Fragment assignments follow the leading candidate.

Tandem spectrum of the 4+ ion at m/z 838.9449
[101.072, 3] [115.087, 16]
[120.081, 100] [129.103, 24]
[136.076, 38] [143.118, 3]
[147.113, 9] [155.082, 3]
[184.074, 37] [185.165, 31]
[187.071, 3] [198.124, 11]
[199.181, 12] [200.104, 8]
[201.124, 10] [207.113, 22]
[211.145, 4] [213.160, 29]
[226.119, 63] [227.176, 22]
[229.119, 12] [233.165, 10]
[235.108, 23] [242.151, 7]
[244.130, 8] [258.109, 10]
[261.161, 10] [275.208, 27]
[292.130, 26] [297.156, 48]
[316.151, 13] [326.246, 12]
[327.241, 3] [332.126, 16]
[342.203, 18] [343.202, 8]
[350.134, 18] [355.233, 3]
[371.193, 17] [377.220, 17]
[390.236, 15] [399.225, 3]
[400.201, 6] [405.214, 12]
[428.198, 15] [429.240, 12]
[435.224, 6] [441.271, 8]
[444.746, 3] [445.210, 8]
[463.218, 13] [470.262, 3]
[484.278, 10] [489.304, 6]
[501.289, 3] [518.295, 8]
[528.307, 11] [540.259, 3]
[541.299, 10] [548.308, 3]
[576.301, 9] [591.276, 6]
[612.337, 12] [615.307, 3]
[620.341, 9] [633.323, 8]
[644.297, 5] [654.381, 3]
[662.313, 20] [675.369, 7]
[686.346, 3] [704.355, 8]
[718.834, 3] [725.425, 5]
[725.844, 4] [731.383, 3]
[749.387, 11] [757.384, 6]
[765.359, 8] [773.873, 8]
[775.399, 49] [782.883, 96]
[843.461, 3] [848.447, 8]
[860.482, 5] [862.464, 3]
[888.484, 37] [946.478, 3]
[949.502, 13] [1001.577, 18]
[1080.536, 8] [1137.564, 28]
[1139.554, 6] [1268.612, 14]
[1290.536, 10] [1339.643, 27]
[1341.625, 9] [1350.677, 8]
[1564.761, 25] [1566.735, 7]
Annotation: 147.113 is y1; 275.208 is y2; 390.236 is y3; 489.304 is y4; 620.341 is y5; 749.387 is y6; 848.447 is y7; 949.502 is y8; 1080.536 is y9; 1137.564 is y10; 1268.612 is y11; 1339.643 is y12; 1564.761 is y14; 782.883 is y14(2+); 235.108 is b2; 292.130 is b3; 405.214 is b4; 518.295 is b5; 633.323 is b6; 704.355 is b7; 775.399 is b8; 888.484 is b9; 1001.577 is b10; 129.103 is y1-18; 731.383 is y6-18; 725.844 is y13-17(2+); 773.873 is y14-18(2+); 615.307 is b6-18; 686.346 is b7-18; 757.384 is b8-18; 207.113 is a2; 377.220 is a4; 185.165 is internal LV-28; 187.071 is internal DA; 198.124 is internal PQ-28; 199.181 is internal LI-28; 200.104 is internal QA; 201.124 is internal TV; 211.145 is internal IP; 213.160 is internal LV; 226.119 is internal PQ; 227.176 is internal LI; 229.119 is internal ID; 233.165 is internal IF-28; 242.151 is internal AGL; 244.130 is internal DK; 258.109 is internal DAA; 261.161 is internal IF; 297.156 is internal PQA; 316.151 is internal SDI; 326.246 is internal ILV; 332.126 is internal FSD-18; 342.203 is internal LID; 350.134 is internal FSD; 355.233 is internal AGLI; 371.193 is internal IDAA; 399.225 is internal GLID; 428.198 is internal PQAM; 441.271 is internal DILV; 463.218 is internal IFSD; 101.072 is imm. Q; 120.081 is imm. F; 136.076 is imm. Y
Peptide: YAGLIDAAIIFSDILVIPQAMGMTVEMVDKK (prob. 99%)
PTMs: none
Elemental formula: C152H250N34O44S3
Calculated mass: 3351.7532 Da
Share of listed intensity explained: 80%
From protein: Uroporphyrinogen decarboxylase (NCU02771, Q7SE23)
Measured neutral mass: 3351.750 Da
Residues whose order the peaks leave open: Y1-A2, F11-I17, P18-Q19

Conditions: Species sampled: Neurospora crassa. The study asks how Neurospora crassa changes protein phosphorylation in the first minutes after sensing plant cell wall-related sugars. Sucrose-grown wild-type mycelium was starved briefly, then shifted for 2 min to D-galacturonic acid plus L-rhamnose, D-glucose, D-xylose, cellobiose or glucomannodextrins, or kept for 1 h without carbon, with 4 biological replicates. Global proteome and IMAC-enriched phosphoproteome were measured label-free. Conditions of this sample: strain: FGSC 2489; genotype: wild type; medium: Vogel's salts, pre-grown on 2% sucrose; treatment: cellobiose; dose: 0.5%; time: 2 minute. Cleaved with trypsin. MS used: Q Exactive.